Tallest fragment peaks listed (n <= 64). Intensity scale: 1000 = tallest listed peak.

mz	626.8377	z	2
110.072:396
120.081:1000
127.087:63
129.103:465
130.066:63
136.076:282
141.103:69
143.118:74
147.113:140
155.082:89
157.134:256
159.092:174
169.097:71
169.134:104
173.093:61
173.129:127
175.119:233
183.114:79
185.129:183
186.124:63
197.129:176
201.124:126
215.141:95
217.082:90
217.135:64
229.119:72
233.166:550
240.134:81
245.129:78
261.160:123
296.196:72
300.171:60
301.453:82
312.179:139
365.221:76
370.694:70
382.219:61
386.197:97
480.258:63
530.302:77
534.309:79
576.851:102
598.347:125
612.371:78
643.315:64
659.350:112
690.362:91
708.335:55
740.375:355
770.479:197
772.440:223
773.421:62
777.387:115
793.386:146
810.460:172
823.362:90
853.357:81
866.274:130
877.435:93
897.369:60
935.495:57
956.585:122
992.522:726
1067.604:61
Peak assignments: y1 +R (175.119), y4 +NLQ (530.302), y5 +E (659.350), y6 +L (772.440), y7 +Y (935.495), y8 +G (992.522), b2 +FI (261.160), b3-H2O (300.171), a2 (233.166), F immonium (120.081), Y immonium (136.076)
Peptide call: FIGYLENLQR
Confidence: 0.99
Other possibilities: -
PTMs: none; Molecular formula: C58H89N15O16; Calculated monoisotopic mass: 1251.6612 Da; Share of listed intensity explained: 36%; Backbone bonds with an ion: 6 of 9; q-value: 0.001; Organism: Danio rerio; Neutral mass: 1251.661 Da; Order taken from the database: F1-I2, N7-Q9

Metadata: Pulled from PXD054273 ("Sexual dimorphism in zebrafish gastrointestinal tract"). The sample is from Danio rerio. Sample details: material: gastrointestinal tract. Protease used: trypsin. Fragmentation: HCD; instrument: Q Exactive HF.